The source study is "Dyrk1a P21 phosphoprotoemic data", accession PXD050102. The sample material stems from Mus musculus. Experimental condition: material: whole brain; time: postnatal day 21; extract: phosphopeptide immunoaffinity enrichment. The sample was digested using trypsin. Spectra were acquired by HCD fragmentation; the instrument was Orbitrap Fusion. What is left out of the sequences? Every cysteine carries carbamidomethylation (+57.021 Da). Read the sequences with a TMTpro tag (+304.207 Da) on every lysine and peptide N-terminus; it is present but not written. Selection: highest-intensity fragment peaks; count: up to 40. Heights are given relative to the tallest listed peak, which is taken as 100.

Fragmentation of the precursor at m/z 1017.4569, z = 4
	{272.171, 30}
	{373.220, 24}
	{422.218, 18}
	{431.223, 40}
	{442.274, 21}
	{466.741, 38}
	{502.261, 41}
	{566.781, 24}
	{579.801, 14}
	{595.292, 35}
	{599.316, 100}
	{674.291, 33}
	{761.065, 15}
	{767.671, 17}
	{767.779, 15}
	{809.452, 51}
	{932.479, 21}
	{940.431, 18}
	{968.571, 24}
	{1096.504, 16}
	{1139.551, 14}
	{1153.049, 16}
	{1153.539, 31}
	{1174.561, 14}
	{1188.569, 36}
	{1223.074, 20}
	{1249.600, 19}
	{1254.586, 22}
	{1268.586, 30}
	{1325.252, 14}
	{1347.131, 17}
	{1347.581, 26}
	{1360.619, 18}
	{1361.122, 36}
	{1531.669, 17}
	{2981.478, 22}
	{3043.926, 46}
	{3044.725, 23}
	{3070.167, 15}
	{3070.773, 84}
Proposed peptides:
#1 HTSSSGAAEGASCSERPAGSLACPSPNCS(+79.97)PLPETPR, 0.90
PTMs: phosphorylation on S29
Molecular formula: C155[13C]7H262N49[15N]2O63PS3
Theoretical neutral mass: 4065.7941 Da
Precursor mass error: +1.1 ppm
Intensity explained: 63%
Cleavages seen: 16 of 35
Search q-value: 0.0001
Protein: G protein-regulated inducer of neurite outgrowth 1 (Gprin1, Q3UNH4)
Residues: 29-64
Precursor neutral mass: 4065.798 Da
What each peak is: 272.171 [y2], 373.220 [y3], 502.261 [y4], 599.316 [y5], 809.452 [y7], 1347.581 [y11], 674.291 [y11 2+], 1531.669 [y13], 442.274 [b1], 431.223 [b6 2+], 932.479 [b7], 466.741 [b7 2+], 566.781 [b9 2+], 595.292 [b10 2+], 940.431 [b16 2+], 1096.504 [b20 2+], 1153.049 [b21 2+], 1188.569 [b22 2+], 1268.586 [b23 2+], 1360.619 [b25 2+], 1249.600 [y11-H3PO4], 422.218 [b6-H2O 2+], 1361.122 [b25 2+ iso1]